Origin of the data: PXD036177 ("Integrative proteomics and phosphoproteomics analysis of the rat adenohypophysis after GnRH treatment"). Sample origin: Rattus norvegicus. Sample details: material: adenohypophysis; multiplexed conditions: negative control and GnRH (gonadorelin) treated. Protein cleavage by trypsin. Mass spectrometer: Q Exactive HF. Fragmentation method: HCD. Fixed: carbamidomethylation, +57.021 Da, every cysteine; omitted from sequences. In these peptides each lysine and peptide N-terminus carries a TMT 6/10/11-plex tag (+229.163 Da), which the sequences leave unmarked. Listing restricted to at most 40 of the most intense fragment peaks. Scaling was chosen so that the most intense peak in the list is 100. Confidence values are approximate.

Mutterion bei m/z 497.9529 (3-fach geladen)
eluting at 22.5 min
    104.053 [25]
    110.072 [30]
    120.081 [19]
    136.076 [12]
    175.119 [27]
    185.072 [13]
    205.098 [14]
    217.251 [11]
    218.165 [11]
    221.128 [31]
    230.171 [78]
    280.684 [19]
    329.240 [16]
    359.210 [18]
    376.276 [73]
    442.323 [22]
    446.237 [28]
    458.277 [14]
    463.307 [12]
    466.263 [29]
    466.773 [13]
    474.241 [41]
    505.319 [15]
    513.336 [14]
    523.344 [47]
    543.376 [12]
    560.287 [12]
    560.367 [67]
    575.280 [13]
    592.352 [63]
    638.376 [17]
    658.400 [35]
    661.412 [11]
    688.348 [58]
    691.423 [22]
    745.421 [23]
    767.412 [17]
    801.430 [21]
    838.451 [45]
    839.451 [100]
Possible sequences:
  SNEQIVSEK (secure)
PTMs: only the fixed ones; Bonds covered: 6 of 8; Species: Rattus norvegicus; Neutral mass: 1490.837 Da; Order not shown by the fragments: S1-E3
Peak labels:
m/z 230.171: cleaved tag
m/z 376.276: y1
m/z 458.277: y6-NH3(2+)
m/z 505.319: y2
m/z 560.287: b3
m/z 592.352: y3
m/z 688.348: b4
m/z 691.423: y4
m/z 801.430: b5